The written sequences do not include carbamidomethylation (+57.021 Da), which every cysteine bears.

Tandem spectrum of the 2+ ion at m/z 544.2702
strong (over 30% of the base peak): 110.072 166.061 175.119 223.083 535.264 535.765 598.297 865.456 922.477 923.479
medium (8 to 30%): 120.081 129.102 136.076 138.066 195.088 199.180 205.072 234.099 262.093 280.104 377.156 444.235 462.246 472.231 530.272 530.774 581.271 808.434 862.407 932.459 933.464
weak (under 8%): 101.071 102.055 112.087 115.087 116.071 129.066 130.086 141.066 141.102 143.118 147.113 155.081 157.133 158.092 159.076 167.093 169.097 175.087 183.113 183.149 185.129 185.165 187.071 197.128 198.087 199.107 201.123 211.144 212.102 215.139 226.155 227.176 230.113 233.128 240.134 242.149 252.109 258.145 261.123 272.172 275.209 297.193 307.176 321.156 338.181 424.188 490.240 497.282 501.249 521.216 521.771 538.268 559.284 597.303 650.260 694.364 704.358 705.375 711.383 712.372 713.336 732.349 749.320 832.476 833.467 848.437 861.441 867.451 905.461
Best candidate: [Formyl]-HGGPLPYYR
Match probability: 90%
Other possibilities: n/a
Monoisotopic mass: 1086.5247 Da | Precursor mass error: +1.1 ppm
Labelled peaks: y1 = 175.12 | y2 = 338.18 | y3 = 501.25 | y4 = 598.30 | y5 = 711.38 | y6 = 808.43 | y7 = 865.46 | y8 = 922.48 | b1 = 166.06 | b2 = 223.08 | b3 = 280.10 | b4 = 377.16 | b5 = 490.24 | y1-NH3 = 158.09 | y2-NH3 = 321.16 | y4-NH3 = 581.27 | y7-NH3 = 848.44 | b2-H2O = 205.07 | b3-H2O = 262.09 | b5-H2O = 472.23 | b7-H2O = 732.35 | a1 = 138.07 | a2 = 195.09 | a3 = 252.11 | a5 = 462.25 | precursor-H2O^2 = 535.26 | int(GP) = 155.08 | int(PL-CO) = 183.15 | int(PL) = 211.14 | int(GGP) = 212.10 | int(PY-CO) = 233.13 | int(PY) = 261.12 | int(PYY) = 424.19 | imm. H = 110.07 | imm. R-NH3 = 112.09 | imm. Y = 136.08 | y8 iso1 = 923.48

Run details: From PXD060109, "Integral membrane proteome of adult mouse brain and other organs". Taxonomy: Mus musculus. Experimental condition: genotype: wild type; material: skeletal muscle; extract: integral membrane fraction (carbonate-extracted); time: adult. Proteins were digested with trypsin.